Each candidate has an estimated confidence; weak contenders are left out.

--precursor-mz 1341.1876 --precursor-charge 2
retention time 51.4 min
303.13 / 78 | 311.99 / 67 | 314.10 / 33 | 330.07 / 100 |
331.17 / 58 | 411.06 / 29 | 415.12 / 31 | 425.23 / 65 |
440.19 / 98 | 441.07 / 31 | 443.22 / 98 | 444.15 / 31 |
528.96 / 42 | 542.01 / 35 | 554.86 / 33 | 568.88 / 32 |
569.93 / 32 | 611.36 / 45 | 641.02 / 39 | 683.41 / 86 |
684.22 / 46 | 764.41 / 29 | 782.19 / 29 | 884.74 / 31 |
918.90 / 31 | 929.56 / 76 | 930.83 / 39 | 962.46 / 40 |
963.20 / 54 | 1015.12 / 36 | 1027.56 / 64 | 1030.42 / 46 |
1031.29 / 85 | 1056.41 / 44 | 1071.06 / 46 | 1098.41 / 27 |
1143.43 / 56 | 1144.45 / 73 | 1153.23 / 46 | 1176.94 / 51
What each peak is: {"303.13": "y3", "440.19": "y4", "683.41": "y6", "782.19": "y7", "929.56": "y8", "1030.42": "y9", "1143.43": "y10", "918.90": "y17++", "962.46": "y18++", "330.07": "b3", "443.22": "b4", "764.41": "y7-H2O", "425.23": "b4-H2O", "441.07": "y4 isotope", "444.15": "b4 isotope", "684.22": "y6 isotope"}
Candidates, best first:
* ESLLVSESGIGSLEHLTFVNEHGAR 99%
Elemental formula: C116H185N33O40; Calculated mass: 2680.3457 Da; Error: +5.6 ppm; Cleavages seen: 11 of 24; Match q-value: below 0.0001; Measured neutral mass: 2680.361 Da; Order taken from the database: E1-L3, V5-E7, G9-H15, N20-E21, G23-R25

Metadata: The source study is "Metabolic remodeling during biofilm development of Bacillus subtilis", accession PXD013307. Sample from Bacillus subtilis subsp. subtilis NCIB 3610 = ATCC 6051 = DSM 10. Experimental condition: strain: NCIB 3610; material: pellicle biofilm cells; time: 32 h. Digested with trypsin. MS/MS fragmentation: HCD. MS2 resolution: low (0.5 m/z tolerance).